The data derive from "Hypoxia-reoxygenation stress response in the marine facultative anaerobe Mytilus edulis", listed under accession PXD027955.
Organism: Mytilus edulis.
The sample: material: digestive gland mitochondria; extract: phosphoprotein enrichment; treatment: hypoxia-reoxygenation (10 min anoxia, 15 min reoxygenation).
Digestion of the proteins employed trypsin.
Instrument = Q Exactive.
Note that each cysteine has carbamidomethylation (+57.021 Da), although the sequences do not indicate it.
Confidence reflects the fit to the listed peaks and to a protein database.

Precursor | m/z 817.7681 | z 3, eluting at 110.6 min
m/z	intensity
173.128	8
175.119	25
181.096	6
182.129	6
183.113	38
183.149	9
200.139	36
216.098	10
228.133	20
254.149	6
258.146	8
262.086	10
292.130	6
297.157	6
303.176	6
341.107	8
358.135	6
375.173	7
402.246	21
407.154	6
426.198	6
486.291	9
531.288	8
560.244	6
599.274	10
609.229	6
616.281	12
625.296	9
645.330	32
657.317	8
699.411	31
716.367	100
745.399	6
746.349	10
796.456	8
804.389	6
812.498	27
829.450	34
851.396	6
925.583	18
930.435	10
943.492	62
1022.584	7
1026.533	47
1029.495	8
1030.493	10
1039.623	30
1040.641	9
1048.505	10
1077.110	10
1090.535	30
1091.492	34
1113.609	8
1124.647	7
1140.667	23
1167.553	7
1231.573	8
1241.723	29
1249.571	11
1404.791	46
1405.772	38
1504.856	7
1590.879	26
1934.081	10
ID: QVYQDNLSVYTTNLLGRPLEK - 0.99
Chemical formula: C109H175N29O35
Theoretical neutral mass: 2450.2805 Da
Precursor mass error: +0.8 ppm
Share of listed intensity explained: 32%
Assignments: 200.139 [a2], 228.133 [b2], 258.146 [y2-H2O], 358.135 [internal-QDN], 407.154 [internal-YQD], 486.291 [y4], 699.411 [y6], 812.498 [y7], 925.583 [y8], 930.435 [b8-H2O], 1022.584 [y9-NH3], 1029.495 [b9-H2O], 1030.493 [b9-NH3], 1039.623 [y9], 1140.667 [y10], 1241.723 [y11], 1404.791 [y12], 1590.879 [y14]
Another precursor seems to contribute: GTLGEADKEFNSIM(ox)NLANEVQR (3+), giving 175.119 [y1], 303.176 [y2], 402.246 [y3], 531.288 [y4], 645.330 [y5], 716.367 [y6], 829.450 [y7], 943.492 [y8], 1090.535 [y9], 1249.571 [b12]